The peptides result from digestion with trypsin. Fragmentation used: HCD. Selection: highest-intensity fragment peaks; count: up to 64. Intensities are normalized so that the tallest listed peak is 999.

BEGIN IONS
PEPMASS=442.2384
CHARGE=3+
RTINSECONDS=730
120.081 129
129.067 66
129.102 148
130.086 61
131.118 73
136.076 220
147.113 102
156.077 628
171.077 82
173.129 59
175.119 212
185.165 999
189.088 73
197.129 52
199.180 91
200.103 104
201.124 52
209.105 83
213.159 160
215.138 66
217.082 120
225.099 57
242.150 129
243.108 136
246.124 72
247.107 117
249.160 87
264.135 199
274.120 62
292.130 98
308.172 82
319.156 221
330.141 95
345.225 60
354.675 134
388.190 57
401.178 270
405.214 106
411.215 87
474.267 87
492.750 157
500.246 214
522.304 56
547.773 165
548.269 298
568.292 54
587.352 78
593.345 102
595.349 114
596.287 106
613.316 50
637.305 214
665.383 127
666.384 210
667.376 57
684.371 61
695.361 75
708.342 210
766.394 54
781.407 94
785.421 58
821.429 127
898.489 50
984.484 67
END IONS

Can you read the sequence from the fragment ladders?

At charge 3+, a precursor m/z of 442.2384 gives a neutral mass of 1323.693 Da.

y ladder, starting at 19.018 for water plus a proton, read from the C-terminus:
y1 156.077: +137.059 = H
y2 243.108: +87.031 = S
y3 330.141: +87.033 = S
y4 401.178: +71.037 = A
y5 500.246: +99.068 = V
y6 637.305: +137.059 = H
y7 708.342: +71.037 = A
y8 821.429: +113.087 = L/I
y9 984.484: +163.055 = Y
MH+ - last y ion: 340.22 = a gap, not read here

The steps fix [340.22]YLAHVASSH, where a mass stands for residues that they leave open. Any L could be I.

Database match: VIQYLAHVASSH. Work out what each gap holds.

- VIQ: calculated 340.211, observed 340.22
The whole peptide comes to 1323.694 Da, against 1323.693 measured.

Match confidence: firm, 99%
Labelled peaks: Imm-Y 136.08, y1 156.08, a2 185.17, internal AH 209.11, b2 213.16, y2-H2O 225.10, internal IQ 242.15, y2 243.11, internal QY-CO 264.14, internal QY 292.13, internal AHV 308.17, y6^2 319.16, y3 330.14, y7^2 354.68, y4 401.18, internal IQY 405.21, y8^2 411.22, y9^2 492.75, y5 500.25, y10-H2O^2 547.77, y10-NH3^2 548.27, y11^2 613.32, y6 637.31, y7 708.34, y8 821.43, y9 984.48